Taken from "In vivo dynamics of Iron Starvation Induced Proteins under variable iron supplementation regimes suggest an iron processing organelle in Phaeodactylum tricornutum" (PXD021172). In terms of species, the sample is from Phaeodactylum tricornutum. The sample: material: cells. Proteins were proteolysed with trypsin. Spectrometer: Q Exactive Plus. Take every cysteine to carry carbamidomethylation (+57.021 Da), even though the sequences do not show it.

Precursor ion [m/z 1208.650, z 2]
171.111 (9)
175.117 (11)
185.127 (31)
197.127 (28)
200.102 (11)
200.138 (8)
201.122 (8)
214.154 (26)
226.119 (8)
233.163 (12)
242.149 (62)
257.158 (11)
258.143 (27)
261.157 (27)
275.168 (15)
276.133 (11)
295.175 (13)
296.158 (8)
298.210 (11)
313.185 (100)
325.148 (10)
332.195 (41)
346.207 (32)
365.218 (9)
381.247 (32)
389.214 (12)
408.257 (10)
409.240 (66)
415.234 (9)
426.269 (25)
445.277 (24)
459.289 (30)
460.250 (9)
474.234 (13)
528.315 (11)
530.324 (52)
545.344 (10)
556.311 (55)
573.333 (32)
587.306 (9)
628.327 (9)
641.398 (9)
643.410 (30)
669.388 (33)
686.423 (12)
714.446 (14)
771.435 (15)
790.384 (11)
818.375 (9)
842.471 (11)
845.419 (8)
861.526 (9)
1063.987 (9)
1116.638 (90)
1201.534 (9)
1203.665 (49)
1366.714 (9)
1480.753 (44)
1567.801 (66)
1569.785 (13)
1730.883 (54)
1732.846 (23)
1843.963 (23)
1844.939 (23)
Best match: QLALFLYSGGYSPGTFALALAQK 99%
Modifications: none; Formula: C115H174N26O31; Calculated mass: 2415.2838 Da; Intensity explained: 78%; Neutral mass: 2415.285 Da
Fragment matches: 185.127 (LA internal), 200.102 (AQ internal), 214.154 (a2), 233.163 (LF-CO internal), 242.149 (b2), 257.158 (y2-H2O), 258.143 (y2-NH3), 261.157 (LF internal), 275.168 (y2), 295.175 (b3-H2O), 296.158 (b3-NH3), 298.210 (LAL internal), 313.185 (b3), 332.195 (ALF internal), 346.207 (y3), 408.257 (b4-H2O), 409.240 (b4-NH3), 426.269 (b4), 445.277 (LALF internal), 459.289 (y4), 474.234 (PGTFA internal), 530.324 (y5), 545.344 (a5), 556.311 (b5-NH3), 573.333 (b5), 643.410 (y6), 669.388 (b6-NH3), 686.423 (b6), 714.446 (y7), 861.526 (y8), 1116.638 (y11), 1203.665 (y12), 1366.714 (y13), 1480.753 (y15), 1567.801 (y16), 1730.883 (y17), 1843.963 (y18)